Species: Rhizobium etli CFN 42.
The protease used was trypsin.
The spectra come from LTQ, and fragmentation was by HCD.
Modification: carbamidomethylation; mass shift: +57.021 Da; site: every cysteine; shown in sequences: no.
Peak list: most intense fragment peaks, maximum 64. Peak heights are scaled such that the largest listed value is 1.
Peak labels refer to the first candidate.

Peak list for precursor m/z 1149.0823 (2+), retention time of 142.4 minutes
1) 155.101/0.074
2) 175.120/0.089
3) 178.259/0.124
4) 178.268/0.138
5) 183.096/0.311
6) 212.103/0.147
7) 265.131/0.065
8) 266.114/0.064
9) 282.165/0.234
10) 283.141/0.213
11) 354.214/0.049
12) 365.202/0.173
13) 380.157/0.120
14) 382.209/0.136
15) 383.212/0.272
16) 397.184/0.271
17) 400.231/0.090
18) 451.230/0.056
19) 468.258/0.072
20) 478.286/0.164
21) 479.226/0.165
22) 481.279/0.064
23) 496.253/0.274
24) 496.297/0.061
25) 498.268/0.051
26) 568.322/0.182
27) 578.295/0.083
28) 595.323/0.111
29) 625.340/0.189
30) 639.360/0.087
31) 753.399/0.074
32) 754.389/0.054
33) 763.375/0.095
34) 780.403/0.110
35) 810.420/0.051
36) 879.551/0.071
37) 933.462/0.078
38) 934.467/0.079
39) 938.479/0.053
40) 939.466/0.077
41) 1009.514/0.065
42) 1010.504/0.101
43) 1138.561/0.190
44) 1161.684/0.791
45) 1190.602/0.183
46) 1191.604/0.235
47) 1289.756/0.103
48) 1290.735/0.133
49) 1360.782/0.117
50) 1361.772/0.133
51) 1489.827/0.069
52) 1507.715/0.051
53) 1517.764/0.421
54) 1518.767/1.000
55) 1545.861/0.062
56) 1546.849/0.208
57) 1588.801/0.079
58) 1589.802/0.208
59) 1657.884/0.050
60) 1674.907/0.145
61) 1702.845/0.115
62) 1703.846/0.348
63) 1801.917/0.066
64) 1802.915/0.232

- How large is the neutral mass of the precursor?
  The calculation (m/z − 1.00728) × 2 returns 2296.150 Da.

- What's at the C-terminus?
  R (arginine).

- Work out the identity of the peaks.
  y1 = 175.120, b2 = 212.103, b3-H2O = 265.131, b3-NH3 = 266.114, b3 = 283.141, b4-NH3 = 380.157, PANV internal = 382.209, b4 = 397.184, y4 = 400.231, a5 = 468.258, b5-NH3 = 479.226, PANVV internal = 481.279, b5 = 496.253, y6 = 568.322, b6-NH3 = 578.295, b6 = 595.323, y7 = 639.360, b8-NH3 = 763.375, b8 = 780.403, y9 = 933.462, y9+i = 934.467, y12 = 1190.602, y12+i = 1191.604, y15 = 1517.764, y16 = 1588.801, y17 = 1702.845, y18 = 1801.917

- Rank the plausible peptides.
  NPANVVNAPMVGTVYMAPAPGAR [99%]

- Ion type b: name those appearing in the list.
  b2, b3, b4, b5, b6 and b8.

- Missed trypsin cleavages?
  No.